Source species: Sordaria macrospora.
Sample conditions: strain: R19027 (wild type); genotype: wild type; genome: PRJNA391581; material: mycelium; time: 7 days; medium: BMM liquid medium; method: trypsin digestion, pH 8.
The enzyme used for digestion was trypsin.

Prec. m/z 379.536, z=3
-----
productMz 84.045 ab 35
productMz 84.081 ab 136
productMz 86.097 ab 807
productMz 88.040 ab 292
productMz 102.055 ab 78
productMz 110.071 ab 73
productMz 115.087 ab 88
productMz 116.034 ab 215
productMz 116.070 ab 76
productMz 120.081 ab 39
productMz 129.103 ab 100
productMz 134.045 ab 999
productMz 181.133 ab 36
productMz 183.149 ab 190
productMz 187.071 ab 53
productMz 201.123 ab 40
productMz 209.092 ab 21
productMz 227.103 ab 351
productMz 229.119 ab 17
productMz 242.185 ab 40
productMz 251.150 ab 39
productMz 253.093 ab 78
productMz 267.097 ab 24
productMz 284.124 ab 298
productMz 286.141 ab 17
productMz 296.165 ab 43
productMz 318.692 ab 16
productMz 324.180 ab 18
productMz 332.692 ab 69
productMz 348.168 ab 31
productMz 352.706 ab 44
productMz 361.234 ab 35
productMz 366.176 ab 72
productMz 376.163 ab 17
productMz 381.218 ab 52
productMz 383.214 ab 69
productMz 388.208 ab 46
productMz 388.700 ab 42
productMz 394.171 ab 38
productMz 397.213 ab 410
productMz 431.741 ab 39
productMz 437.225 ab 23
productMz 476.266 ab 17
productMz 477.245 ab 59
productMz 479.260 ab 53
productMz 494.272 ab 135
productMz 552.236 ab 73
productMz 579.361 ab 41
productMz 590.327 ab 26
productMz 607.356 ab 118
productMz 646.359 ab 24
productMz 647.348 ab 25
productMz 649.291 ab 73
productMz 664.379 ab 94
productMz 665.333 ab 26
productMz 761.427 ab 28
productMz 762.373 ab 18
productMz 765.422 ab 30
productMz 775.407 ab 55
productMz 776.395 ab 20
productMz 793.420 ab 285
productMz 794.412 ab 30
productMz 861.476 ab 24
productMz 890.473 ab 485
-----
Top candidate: KLHDLGEPID [secure, 99%]
Chemical formula: C50H81N13O17; Theoretical neutral mass: 1135.5873 Da; Explained intensity: 82%; Backbone bonds with an ion: 7 of 9; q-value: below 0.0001; Source protein: Conidiation-specific protein 6 (SMACR_03185, A0A8S9A3E4); Protein positions: 159-168; Taxon: Sordaria macrospora; Measured neutral mass: 1135.586 Da
Fragment annotation:
ion	m/z
y1	134.05
L/I immonium	86.10
b8	890.47
b7 2+	397.21
EP internal	227.10
GEP internal	284.12
D immonium	88.04
b7	793.42
y1-H2O	116.03
K-NH3 immonium	84.08
b4	494.27
b5	607.36
b6	664.38
HD internal	253.09
E immonium	102.06
H immonium	110.07
LHD internal	366.18
b6 2+	332.69
b4-NH3	477.25
b7-H2O	775.41
LHDL internal	479.26
GE internal	187.07
b7-H2O 2+	388.21
b7-NH3 2+	388.70
a5	579.36
b2	242.19
LH internal	251.15
b3-H2O	361.23
E-H2O immonium	84.05
a7	765.42
b5-NH3	590.33
b6-NH3	647.35
b8-NH3 2+	437.23
EP-H2O internal	209.09
b7-NH3	776.40
b6-NH3 2+	324.18
y2-H2O	229.12
b4-H2O	476.27
DLG internal	286.14